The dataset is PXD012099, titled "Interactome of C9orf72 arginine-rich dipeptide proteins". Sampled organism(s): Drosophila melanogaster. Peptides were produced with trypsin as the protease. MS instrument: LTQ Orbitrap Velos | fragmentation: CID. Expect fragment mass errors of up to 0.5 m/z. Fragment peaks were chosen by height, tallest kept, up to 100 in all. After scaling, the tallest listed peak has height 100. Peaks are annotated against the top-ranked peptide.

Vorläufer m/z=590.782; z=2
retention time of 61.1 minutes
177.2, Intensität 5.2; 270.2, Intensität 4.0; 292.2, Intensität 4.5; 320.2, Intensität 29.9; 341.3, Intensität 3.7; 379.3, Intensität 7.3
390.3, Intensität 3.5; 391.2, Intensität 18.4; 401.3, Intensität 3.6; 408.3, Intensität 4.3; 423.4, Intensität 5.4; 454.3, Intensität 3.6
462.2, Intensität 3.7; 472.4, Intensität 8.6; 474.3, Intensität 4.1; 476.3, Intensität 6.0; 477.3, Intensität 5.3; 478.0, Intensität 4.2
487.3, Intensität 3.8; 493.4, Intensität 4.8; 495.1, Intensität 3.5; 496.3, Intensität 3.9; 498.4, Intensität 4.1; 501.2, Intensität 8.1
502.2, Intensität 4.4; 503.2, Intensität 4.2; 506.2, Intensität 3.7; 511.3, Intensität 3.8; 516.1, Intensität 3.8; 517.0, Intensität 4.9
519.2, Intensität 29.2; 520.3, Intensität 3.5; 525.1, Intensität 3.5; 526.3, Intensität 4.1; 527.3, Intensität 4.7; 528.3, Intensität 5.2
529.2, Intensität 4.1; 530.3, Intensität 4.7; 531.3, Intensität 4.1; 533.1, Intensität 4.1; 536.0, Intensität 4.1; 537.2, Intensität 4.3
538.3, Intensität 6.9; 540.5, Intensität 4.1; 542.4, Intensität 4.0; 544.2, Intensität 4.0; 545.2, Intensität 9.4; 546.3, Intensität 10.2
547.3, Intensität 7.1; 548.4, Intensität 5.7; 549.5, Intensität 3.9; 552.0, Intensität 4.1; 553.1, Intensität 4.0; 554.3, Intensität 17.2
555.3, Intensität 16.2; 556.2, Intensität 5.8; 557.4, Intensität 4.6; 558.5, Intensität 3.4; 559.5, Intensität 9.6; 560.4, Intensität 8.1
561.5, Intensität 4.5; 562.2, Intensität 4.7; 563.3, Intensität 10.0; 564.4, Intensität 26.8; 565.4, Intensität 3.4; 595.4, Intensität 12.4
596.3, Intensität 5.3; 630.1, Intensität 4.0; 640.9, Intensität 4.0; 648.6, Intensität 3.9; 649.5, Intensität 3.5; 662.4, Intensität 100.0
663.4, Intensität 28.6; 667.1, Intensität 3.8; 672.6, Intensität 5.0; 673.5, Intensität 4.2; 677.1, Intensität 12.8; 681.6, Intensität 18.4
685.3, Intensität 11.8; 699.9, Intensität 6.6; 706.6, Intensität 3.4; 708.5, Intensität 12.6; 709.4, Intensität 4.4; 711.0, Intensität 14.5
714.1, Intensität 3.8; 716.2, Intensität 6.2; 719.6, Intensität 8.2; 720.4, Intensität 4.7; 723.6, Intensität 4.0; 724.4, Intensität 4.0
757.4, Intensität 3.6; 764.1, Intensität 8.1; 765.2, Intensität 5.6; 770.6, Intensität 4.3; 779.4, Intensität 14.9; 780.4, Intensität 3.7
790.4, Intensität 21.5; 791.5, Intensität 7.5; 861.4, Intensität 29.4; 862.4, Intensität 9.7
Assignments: 379.3 y3+, 662.4 y5+, 790.4 y6+, 861.4 y7+, 320.2 b2+, 391.2 b3+, 519.2 b4+, 501.2 b4-H2O+, 292.2 a2+, 520.3 b4+ iso1, 663.4 y5+ iso1, 791.5 y6+ iso1, 862.4 y7+ iso1
Candidates, best first: {"FD(+57.02)AQPWGFR": 0.45, "(+57.02)-FDAQPWGFR": 0.20, "other": 0.35}
These differ only in where the modification sits.